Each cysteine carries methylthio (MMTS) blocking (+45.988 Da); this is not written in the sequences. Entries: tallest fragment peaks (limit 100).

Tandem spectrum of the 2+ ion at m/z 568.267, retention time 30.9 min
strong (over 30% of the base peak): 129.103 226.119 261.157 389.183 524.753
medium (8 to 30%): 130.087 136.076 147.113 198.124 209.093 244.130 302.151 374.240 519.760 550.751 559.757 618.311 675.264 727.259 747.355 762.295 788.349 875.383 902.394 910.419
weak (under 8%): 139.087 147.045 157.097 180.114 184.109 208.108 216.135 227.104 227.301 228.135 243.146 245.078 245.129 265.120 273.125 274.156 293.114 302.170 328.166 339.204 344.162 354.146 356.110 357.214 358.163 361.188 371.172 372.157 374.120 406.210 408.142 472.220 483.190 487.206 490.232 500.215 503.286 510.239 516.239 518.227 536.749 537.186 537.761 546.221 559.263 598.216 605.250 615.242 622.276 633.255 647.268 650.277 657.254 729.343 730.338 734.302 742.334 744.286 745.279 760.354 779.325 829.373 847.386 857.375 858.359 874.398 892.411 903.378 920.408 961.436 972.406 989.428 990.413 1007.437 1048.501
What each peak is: {"y1": 147.113, "y2": 261.157, "y3": 374.240, "y4": 503.286, "y5": 618.311, "y6": 747.355, "y7": 910.419, "y8^2+": 519.760, "b2": 226.119, "b3": 389.183, "b4": 518.227, "b5": 633.255, "b6": 762.295, "b7": 875.383, "b8": 989.428, "y1-H2O": 129.103, "y1-NH3": 130.087, "y2-H2O": 243.146, "y2-NH3": 244.130, "y3-NH3": 357.214, "y6-H2O": 729.343, "y7-H2O": 892.411, "b2-H2O": 208.108, "b2-NH3": 209.093, "b3-H2O": 371.172, "b3-NH3": 372.157, "b4-H2O": 500.215, "b5-H2O": 615.242, "b6-H2O": 744.286, "b7-H2O": 857.375, "b7-NH3": 858.359, "b8-NH3": 972.406, "a2": 198.124, "a3": 361.188, "a4": 490.232, "a6": 734.302, "a7": 847.386, "a8": 961.436, "p-H2O^2+": 559.263, "p-NH3^2+": 559.757, "internal IN": 228.135, "internal ED": 245.078, "internal YE-CO": 265.120, "internal YE": 293.114, "internal EDE-H2O": 356.110, "internal DEI": 358.163, "internal EDE": 374.120, "internal YED": 408.142, "internal EDEI": 487.206, "internal YEDE": 537.186, "Imm-Y": 136.076}
Best candidate: N[Ammonia-loss]KYEDEINK (fair)
Measured neutral mass: 1134.519 Da

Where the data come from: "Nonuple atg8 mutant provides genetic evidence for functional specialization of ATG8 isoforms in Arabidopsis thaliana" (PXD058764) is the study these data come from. Origin (species): Arabidopsis thaliana. The sample: strain: Col-0; material: seedlings, 7-day-old; extract: streptavidin pull-down of biotinylated proteins, on-bead trypsin digest. Protease used: trypsin. Fragmentation by HCD; spectra measured on Orbitrap Exploris 480.